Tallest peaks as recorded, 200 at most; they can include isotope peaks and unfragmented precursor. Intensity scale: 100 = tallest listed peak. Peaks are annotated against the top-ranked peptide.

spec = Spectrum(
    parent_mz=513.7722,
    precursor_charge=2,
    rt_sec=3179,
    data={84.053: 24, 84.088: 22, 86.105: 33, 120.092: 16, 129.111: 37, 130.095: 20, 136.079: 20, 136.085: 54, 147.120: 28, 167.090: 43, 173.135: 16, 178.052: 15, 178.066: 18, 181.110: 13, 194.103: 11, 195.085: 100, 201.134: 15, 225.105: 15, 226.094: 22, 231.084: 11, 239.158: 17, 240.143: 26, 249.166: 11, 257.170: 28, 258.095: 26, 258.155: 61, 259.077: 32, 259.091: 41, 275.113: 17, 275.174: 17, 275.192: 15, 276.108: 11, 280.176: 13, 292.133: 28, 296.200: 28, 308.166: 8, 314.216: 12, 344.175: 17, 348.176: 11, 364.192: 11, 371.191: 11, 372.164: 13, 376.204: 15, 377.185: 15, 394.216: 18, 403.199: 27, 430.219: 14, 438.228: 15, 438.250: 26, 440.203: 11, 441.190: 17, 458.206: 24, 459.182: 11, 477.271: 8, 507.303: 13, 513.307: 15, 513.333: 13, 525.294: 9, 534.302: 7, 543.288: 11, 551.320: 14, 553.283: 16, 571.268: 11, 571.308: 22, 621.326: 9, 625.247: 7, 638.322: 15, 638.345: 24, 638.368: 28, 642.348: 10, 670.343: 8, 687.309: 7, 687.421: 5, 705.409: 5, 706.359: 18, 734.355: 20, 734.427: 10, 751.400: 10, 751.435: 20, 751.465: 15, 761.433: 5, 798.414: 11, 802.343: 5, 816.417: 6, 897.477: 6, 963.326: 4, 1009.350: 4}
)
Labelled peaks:
b2-NH3: 259.077
b2-H2O: 258.095
y5: 638.345
b4-H2O: 458.206
b6-H2O: 734.355
y6: 751.435
y2: 275.174
y3: 438.228
y4: 551.320
b3-NH3: 372.164
b4-NH3: 459.182
y5-NH3: 621.326
y4-NH3: 534.302
Suggested sequence: QM[+15.9949]ISLYQK (confidence 90%)
Modified residues: oxidation on M2; Monoisotopic mass: 1025.5216 Da; Precursor error: +8.1 ppm; Explained intensity: 15%; Cleavages seen: 5 of 7; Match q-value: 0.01; Observed mass: 1025.530 Da; Residues the ladder does not order: Q1-M2, Q7-K8

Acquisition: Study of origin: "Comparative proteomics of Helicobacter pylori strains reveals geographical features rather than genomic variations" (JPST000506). The peptides come from proteins digested with trypsin.